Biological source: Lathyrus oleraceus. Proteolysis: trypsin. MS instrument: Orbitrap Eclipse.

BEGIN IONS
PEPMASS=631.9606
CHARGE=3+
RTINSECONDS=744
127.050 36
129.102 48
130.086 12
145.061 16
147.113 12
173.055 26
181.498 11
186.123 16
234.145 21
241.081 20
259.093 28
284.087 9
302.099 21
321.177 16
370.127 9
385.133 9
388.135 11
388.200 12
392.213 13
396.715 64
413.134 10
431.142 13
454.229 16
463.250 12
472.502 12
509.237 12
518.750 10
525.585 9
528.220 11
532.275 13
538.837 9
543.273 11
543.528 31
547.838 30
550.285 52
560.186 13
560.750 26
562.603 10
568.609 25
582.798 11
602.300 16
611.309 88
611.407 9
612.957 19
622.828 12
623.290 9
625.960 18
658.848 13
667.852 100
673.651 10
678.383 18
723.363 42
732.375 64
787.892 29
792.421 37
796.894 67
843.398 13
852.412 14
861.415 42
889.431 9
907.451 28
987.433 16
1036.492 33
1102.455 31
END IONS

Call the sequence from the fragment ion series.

The uncharged mass of the precursor at m/z 631.9606 (3+) is 1892.860 Da.

y ions in order from the C-terminus, measured from water plus a proton (19.018):
y1 147.113: +128.095 = K
y2 234.145: +87.032 = S
y3 321.177: +87.032 = S
y4 392.213: +71.036 = A
y5 463.250: +71.037 = A
y6 550.285: +87.035 = S
y7 678.383: +128.098 = K
y8 792.421: +114.038 = N
y9 907.451: +115.030 = a mass that would fit D
y10 1036.492: +129.041 = E
From the final y ion to the whole peptide (MH+): 857.38 = an unread stretch

Start at 1.007 (a proton) and follow the b series from the N-terminus:
b2 173.055: +172.048 = a gap that fits D + G (order open)
b3 302.099: +129.044 = E
b4 431.142: +129.043 = E
b5 560.186: +129.044 = E
b ion 987.433: +427.247 = an unread stretch
b ion 1102.455: +115.022 = a mass that would fit D

Joining the ladders at b 560.186 and y 1036.492: 298.20 = an unread stretch

Together the steps give <gap 172.048>EEE<gap 298.20>E<gap 115.022>NKSAASSK, with each open stretch written as its mass.

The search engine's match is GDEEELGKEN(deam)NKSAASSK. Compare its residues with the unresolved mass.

172.048 Da is GD, whose residues add up to 172.048.
298.20 Da is LGK, whose residues add up to 298.200.
115.022 Da is N(deam), whose residues add up to 115.027.
Its calculated mass is 1892.860 Da, and the precursor gives 1892.860.

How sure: high
Peak assignments:
m/z 667.852: y13(2+)
m/z 611.309: y12(2+)
m/z 796.894: y15(2+)
m/z 732.375: y14(2+)
m/z 396.715: y8(2+)
m/z 550.285: y6
m/z 129.102: y1-H2O
m/z 861.415: y16(2+)
m/z 723.363: y14-H2O(2+)
m/z 792.421: y8
m/z 1036.492: y10
m/z 1102.455: b10
m/z 787.892: y15-H2O(2+)
m/z 259.093: internal-EE
m/z 907.451: y9
m/z 173.055: b2
m/z 234.145: y2
m/z 302.099: b3
m/z 241.081: internal-EE-H2O
m/z 612.957: y17(3+)
m/z 625.960: p-H2O(3+)
m/z 678.383: y7
m/z 602.300: y12-H2O(2+)
m/z 454.229: y9(2+)
m/z 321.177: y3
m/z 145.061: a2
m/z 186.123: internal-GK
m/z 987.433: b9
m/z 852.412: y16-H2O(2+)
m/z 392.213: y4
m/z 431.142: b4
m/z 532.275: y6-H2O
m/z 560.186: b5
m/z 658.848: y13-H2O(2+)
m/z 463.250: y5
m/z 388.200: y8-NH3(2+)
m/z 130.086: y1-NH3
m/z 147.113: y1
m/z 582.798: y11(2+)
m/z 388.135: internal-EEE
m/z 518.750: y10(2+)
m/z 413.134: b4-H2O
m/z 370.127: internal-EEE-H2O
m/z 284.087: b3-H2O